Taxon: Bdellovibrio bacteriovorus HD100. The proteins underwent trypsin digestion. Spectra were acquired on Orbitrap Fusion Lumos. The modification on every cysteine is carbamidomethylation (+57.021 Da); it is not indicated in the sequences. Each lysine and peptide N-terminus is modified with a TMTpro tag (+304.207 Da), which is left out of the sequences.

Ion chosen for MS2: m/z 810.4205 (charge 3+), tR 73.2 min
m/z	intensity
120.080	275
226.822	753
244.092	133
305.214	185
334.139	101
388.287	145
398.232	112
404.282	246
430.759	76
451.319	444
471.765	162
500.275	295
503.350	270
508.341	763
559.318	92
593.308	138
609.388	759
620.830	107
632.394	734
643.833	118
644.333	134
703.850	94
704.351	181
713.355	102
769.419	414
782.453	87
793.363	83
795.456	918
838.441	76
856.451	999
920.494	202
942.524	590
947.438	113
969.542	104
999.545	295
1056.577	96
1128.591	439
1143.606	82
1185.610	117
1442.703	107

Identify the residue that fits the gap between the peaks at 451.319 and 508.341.
Observed difference: 57.022. Matching residue: glycine (G). Residue mass: 57.021.

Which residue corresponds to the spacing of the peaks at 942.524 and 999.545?
The spacing comes out at 57.021. That corresponds to glycine (G), residue mass 57.021.

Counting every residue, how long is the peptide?
It has 17 residues.

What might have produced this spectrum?
#1 VVEYFGEGTSSISCTGK [confident]

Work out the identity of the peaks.
451.319 [y1+], 508.341 [y2+], 609.388 [y3+], 769.419 [y4+], 856.451 [y5+], 969.542 [y6+], 1143.606 [y8+], 404.282 [b1+], 503.350 [b2+], 632.394 [b3+], 795.456 [b4+], 942.524 [b5+], 999.545 [b6+], 1128.591 [b7+], 1185.610 [b8+], 838.441 [y5-H2O+], 1442.703 [b11-H2O+], 244.092 [int. GEG], 334.139 [int. FGE], 120.080 [F immonium], 305.214 [cleaved tag]

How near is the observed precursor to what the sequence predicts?
Theoretical m/z 810.4220; mass error -1.8 ppm.

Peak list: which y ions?
y1, y2, y3, y4, y5, y6 and y8.

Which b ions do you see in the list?
b1, b2, b3, b4, b5, b6, b7 and b8.